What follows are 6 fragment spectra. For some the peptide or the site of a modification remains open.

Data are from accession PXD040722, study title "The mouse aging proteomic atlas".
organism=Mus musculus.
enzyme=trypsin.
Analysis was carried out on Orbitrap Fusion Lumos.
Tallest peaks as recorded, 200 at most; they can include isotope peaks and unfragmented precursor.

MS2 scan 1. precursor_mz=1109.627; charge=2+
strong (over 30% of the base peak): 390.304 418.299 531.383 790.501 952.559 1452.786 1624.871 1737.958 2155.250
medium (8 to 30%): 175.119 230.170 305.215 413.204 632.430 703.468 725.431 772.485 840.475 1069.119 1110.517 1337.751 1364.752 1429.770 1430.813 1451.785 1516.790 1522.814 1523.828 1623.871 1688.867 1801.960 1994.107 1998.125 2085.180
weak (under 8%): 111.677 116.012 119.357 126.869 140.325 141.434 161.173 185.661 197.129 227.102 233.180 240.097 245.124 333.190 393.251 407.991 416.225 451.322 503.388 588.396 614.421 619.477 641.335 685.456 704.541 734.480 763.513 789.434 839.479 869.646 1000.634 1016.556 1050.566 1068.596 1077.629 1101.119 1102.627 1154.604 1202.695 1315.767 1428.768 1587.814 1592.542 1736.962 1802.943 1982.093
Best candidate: [TMTpro]-IITASPISDLNPVLM[Oxidation]ASR - moderate, 80%; else [TMTpro]-IITASPISDLNP[Oxidation]VLMASR - very weak, 20%
These differ only in where the modification sits.
Species: Mus musculus
Ions assigned (first sequence):
y_1: 175.119
y_2-17: 245.124
intact tag: 305.215
y_3: 333.190
a_1: 390.304
PISD internal: 413.204
y_4-64: 416.225
b_1: 418.299
a_2: 503.388
b_2: 531.383
b_3-18: 614.421
b_3: 632.430
b_4-18: 685.456
b_4: 703.468
y_7-64: 725.431
b_5-18: 772.485
y_7: 789.434
b_5: 790.501
y_8-64: 839.479
y_9-64: 952.559
b_7: 1000.634
y_9: 1016.556
precursor-64^2: 1077.629
precursor-17^2: 1101.119
b_9: 1202.695
y_13-64: 1364.752
y_14-64: 1451.785
y_15-64: 1522.814
y_16-64: 1623.871
y_17-64: 1736.962

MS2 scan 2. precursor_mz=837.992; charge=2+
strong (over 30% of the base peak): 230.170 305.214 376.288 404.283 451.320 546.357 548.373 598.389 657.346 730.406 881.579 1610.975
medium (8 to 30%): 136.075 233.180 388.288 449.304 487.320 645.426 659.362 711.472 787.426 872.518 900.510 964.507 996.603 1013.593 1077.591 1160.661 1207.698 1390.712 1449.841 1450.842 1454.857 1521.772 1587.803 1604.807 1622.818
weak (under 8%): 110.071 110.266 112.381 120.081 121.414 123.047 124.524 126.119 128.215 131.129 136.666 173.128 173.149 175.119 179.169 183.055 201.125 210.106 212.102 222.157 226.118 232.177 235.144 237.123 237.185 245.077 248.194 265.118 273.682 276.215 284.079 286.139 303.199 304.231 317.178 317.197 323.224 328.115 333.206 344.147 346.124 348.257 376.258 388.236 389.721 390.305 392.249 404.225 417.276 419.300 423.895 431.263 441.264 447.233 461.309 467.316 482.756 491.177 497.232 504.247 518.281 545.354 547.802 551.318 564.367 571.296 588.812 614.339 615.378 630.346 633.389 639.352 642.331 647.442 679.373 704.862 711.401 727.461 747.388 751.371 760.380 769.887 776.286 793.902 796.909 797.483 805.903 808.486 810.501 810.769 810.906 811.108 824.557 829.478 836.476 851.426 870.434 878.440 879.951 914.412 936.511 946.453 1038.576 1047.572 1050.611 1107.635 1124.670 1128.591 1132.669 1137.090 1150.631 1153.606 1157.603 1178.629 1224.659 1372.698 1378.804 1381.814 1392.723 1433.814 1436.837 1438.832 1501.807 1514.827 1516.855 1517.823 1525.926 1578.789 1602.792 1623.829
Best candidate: [TMTpro]-VM[Oxidation]QN[Deamidated]GLLFK[TMTpro] - very strong, 99%
Modified residues: a TMTpro tag on the N-terminus, oxidation on M2, deamidation on N4 and a TMTpro tag on K9
Chemical formula: C64[13C]14H129N13[15N]4O20S
Species: Mus musculus
Ions assigned:
imm F: 120.081
reporter ion: 126.119
N[Deamidated]GL internal: 286.139
intact tag: 305.214
a_1: 376.288
b_1: 404.283
GLLF internal: 431.263
y_1: 451.320
b_2-64: 487.320
b_2: 551.318
y_2: 598.389
b_3-64: 615.378
b_3: 679.373
y_3: 711.472
b_4-64: 730.406
b_5-64: 787.426
y_4: 824.557
precursor-17^2: 829.478
b_5: 851.426
y_5: 881.579
b_6-64: 900.510
a_6: 936.511
b_6: 964.507
y_6: 996.603
b_7-64: 1013.593
b_7: 1077.591
y_7-17: 1107.635
y_7: 1124.670
b_8-64: 1160.661
y_8-64: 1207.698
b_8: 1224.659

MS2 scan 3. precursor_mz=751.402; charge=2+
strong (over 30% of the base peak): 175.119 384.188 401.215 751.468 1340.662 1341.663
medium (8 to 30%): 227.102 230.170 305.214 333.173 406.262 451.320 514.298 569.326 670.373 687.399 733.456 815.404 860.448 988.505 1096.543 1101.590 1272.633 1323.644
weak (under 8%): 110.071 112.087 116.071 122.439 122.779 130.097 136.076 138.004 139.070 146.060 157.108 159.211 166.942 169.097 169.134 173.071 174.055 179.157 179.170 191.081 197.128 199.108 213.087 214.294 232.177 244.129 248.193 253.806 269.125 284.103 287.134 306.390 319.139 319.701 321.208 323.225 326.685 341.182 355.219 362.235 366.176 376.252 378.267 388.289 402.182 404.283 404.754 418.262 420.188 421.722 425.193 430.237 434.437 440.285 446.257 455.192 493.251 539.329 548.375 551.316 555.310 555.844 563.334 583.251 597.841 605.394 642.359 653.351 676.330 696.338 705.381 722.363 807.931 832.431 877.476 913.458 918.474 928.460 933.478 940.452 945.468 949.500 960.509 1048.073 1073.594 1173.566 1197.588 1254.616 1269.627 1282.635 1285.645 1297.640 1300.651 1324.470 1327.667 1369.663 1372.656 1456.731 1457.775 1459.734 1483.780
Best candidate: [TMTpro]-TYTW[Trp->Kynurenin]QIPER - strong, 90%
Modified residues: a TMTpro tag on the N-terminus and oxidation to kynurenine on W4
Chemical formula: C62[13C]7H105N15[15N]2O20
Species: Mus musculus
Ions assigned:
imm R-17: 112.087
imm Y: 136.076
y_1-18: 157.108
y_1: 175.119
y_2-17: 287.134
intact tag: 305.214
a_1: 378.267
y_3-17: 384.188
y_3: 401.215
b_1: 406.262
TW[Trp->Kynurenin]Q internal: 420.188
YTW[Trp->Kynurenin] internal: 455.192
y_4: 514.298
b_2-18: 551.316
b_2: 569.326
YTW[Trp->Kynurenin]Q internal: 583.251
y_5: 642.359
b_3: 670.373
y_6-17: 815.404
y_6: 832.431
b_4: 860.448
y_7: 933.478
a_5: 960.509
b_5: 988.505
a_6: 1073.594
y_8: 1096.543
b_6: 1101.590

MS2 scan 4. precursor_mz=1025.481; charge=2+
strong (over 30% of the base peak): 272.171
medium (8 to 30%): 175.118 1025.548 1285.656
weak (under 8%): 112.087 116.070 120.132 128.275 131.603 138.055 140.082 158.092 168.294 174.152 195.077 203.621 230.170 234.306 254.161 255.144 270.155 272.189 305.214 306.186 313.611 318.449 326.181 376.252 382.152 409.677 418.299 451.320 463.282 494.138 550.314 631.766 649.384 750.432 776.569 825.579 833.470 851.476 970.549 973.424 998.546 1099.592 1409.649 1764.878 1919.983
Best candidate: [+304.2071]-ASSVTTFTGEPNMC[+45.9877]PR at M+2 - moderate, 75%; else [+304.2071]-ASSVTTFTGEPN[+0.9840]MC[+45.9877]PR at M+1 - very weak, 15%
The 1 Da shift has two readings: isotope or deamidation.
Species: Mus musculus
Ions assigned (first sequence):
imm R-17: 112.087
y_1-17: 158.092
y_1: 175.118
y_2-18: 254.161
y_2-17: 255.144
y_2: 272.171
intact tag: 305.214
b_1: 376.252
b_2: 463.282
b_3: 550.314
b_4: 649.384
b_5: 750.432
b_6-18: 833.470
b_6: 851.476
a_7: 970.549
b_7: 998.546
b_8: 1099.592
b_10: 1285.656

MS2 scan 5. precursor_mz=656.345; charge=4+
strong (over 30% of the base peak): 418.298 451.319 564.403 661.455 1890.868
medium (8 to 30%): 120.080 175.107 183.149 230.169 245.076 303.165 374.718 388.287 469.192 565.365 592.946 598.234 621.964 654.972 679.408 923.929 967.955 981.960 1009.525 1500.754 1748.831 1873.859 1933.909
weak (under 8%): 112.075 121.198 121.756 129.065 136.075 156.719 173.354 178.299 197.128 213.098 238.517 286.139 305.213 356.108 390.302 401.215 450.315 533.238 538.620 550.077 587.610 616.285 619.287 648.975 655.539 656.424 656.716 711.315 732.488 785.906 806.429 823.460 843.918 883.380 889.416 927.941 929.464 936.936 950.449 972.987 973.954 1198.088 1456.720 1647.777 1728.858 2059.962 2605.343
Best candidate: [TMTpro]-IFNSGADLSGITEENAPLK[TMTpro] and a calcium ion in place of two protons (+37.947 Da), position not fixed by the fragments - strong, 90%
Species: Mus musculus
Ions assigned:
imm F: 120.080
GA internal: 129.065
intact tag: 305.213
a_1: 390.302
b_1: 418.298
y_1: 451.319
y_2: 564.403
b_2: 565.365
y_3: 661.455
b_3: 679.408
y_4: 732.488
b_5-17: 806.429
b_5: 823.460
b_7: 1009.525
y_11: 1500.754
b_13: 1647.777
y_13: 1728.858
b_15: 1890.868

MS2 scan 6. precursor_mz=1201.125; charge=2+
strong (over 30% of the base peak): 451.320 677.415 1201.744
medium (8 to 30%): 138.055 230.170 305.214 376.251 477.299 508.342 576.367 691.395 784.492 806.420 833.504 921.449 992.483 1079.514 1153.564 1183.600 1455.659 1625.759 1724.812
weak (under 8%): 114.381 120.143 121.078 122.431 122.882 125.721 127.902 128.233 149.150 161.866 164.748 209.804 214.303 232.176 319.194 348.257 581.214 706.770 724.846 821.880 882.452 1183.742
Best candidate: [TMTpro]-ATVDDDASGW[Trp->Kynurenin]ELGVPEK[TMTpro] - strong, 85%
Modified residues: a TMTpro tag on the N-terminus, oxidation to kynurenine on W10 and a TMTpro tag on K17
Chemical formula: C92[13C]14H167N21[15N]4O37
Ions assigned:
intact tag: 305.214
a_1: 348.257
b_1: 376.251
y_1: 451.320
b_2: 477.299
b_3: 576.367
y_3: 677.415
b_4: 691.395
b_5: 806.420
y_5: 833.504
b_6: 921.449
b_7: 992.483
b_8: 1079.514
b_11: 1455.659
b_13: 1625.759